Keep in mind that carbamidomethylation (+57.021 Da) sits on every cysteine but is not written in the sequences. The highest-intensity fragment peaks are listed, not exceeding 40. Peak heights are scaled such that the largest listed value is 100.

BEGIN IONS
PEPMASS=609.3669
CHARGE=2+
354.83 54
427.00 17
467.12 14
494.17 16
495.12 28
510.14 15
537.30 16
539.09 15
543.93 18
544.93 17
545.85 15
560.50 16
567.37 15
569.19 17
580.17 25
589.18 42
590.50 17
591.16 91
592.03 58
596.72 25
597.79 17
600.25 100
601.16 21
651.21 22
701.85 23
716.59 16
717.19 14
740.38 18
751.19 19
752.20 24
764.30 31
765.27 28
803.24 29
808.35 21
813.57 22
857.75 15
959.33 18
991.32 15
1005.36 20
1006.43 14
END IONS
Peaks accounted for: 600.25 -> precursor-H2O++, 764.30 -> y6, 580.17 -> y4, 651.21 -> y5, 1005.36 -> y9, 567.37 -> b6, 1006.43 -> y9 13C, 467.12 -> y3
Peptide: LVGALIALYER (0.98)
Mods: none | Explained intensity: 24% | From protein: Glucose-6-phosphate isomerase (KP509_23G047400, A0A8T2S1V8) | Location: 509-519 | Organism: Ceratopteris richardii | Observed mass: 1216.719 Da | Stretches of unproven order: L1-V2, G3-L5, Y9-R11

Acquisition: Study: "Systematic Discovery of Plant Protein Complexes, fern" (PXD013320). Taxonomy: Ceratopteris richardii. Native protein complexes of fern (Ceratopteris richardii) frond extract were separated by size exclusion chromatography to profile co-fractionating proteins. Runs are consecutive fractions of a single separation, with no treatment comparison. Enzyme used for proteolysis: trypsin. Mass spectrometer used: Orbitrap Fusion. MS2 resolution: low (0.5 m/z tolerance).